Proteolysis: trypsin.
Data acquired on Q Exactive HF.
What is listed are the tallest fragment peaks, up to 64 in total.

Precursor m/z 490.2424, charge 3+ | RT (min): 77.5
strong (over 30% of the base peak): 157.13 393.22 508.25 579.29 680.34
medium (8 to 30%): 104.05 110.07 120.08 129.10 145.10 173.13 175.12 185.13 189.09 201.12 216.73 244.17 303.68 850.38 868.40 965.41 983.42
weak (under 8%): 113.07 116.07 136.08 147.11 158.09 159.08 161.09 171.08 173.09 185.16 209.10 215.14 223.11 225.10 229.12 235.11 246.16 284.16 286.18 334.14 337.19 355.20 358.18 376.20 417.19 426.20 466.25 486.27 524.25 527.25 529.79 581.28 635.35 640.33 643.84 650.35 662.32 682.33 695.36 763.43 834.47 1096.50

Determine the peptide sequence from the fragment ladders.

The precursor, m/z 490.2424 with charge state 3+, has neutral mass 1467.705 Da.

y series, read from the C-terminus, beginning at water plus a proton (19.018):
y1 175.12: +156.10 = R
y2 246.16: +71.04 = A
y3 393.22: +147.06 = F
y4 508.25: +115.03 = D
y5 579.29: +71.04 = A
y6 680.34: +101.05 = T
y8 868.40: +188.06 = a gap consistent with G + M, or S + T
y9 983.42: +115.02 = D
y10 1096.50: +113.08 = L/I
Step from the last y ion to MH+: 372.21 = residues left unassigned

b ladder as read from the N-terminus, with a proton (1.007) as the base:
b2 185.13: +184.12 = a gap consistent with A + L/I
b3 286.18: +101.05 = T

b 286.18 plus y 1096.50 differs from the neutral mass plus two protons by 87.04 = S

What the steps support is [184.12 Da]TSLD[188.06 Da]TADFAR; they leave the rest open. L = Leu or Ile.

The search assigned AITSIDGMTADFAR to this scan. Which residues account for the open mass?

The gap of 184.12 is AI, calculated 184.121.
The gap of 188.06 is GM, calculated 188.062.
Its calculated mass is 1467.703 Da, and the precursor gives 1467.705.

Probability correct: 0.99
Ions assigned: 104.05 imm M; 120.08 imm F; 145.10 internal TA-CO; 157.13 a2; 158.09 y1-NH3; 161.09 internal TS-CO; 171.08 internal TS-H2O; 173.09 internal TA; 173.13 internal SI-CO; 175.12 y1; 185.13 b2; 189.09 internal TS; 201.12 internal SI; 215.14 internal IT; 229.12 internal ID; 246.16 y2; 286.18 b3; 334.14 internal ADF; 355.20 b4-H2O; 376.20 y3-NH3; 393.22 y3; 417.19 internal TSID; 508.25 y4; 579.29 y5; 640.33 b7-H2O; 662.32 y6-H2O; 680.34 y6; 850.38 y8-H2O; 868.40 y8; 965.41 y9-H2O; 983.42 y9; 1096.50 y10